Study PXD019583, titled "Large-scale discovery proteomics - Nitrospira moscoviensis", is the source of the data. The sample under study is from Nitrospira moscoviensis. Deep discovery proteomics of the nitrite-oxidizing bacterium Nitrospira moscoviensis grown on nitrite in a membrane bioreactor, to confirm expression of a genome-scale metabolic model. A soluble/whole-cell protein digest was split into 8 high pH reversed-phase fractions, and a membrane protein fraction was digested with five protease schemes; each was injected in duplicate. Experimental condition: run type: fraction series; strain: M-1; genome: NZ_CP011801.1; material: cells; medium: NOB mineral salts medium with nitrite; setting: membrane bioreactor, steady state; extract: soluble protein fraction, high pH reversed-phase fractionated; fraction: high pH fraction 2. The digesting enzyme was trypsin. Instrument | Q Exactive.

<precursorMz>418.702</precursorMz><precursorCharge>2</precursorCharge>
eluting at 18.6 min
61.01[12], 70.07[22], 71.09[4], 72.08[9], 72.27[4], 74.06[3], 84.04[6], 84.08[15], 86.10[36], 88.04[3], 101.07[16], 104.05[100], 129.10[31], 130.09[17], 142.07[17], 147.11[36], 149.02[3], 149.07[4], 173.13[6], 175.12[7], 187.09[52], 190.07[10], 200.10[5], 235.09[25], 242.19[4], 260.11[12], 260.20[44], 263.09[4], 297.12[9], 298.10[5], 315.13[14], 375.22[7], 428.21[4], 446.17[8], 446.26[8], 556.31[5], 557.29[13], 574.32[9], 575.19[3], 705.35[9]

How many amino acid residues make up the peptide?
Peptide length = 7 residues.

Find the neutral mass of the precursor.
835.389 Da = 2 × (m/z − 1.00728).

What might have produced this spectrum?
MMQADIK, very high

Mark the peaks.
147.11 [y1+], 260.20 [y2+], 375.22 [y3+], 446.26 [y4+], 574.32 [y5+], 705.35 [y6+], 263.09 [b2+], 129.10 [y1-H2O+], 130.09 [y1-NH3+], 242.19 [y2-H2O+], 556.31 [y5-H2O+], 557.29 [y5-NH3+], 235.09 [a2+], 200.10 [int(QA)], 260.11 [int(MQ)], 315.13 [int(QAD)], 428.21 [int(QADI)], 446.17 [int(MQAD)], 84.04 [imm Q-NH3], 84.08 [imm K-NH3], 86.10 [imm L/I], 88.04 [imm D], 101.07 [imm Q], 104.05 [imm M]

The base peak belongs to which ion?
m/z 104.05 is identified as imm M, representing the immonium ion of methionine.

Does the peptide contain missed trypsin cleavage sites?
None present.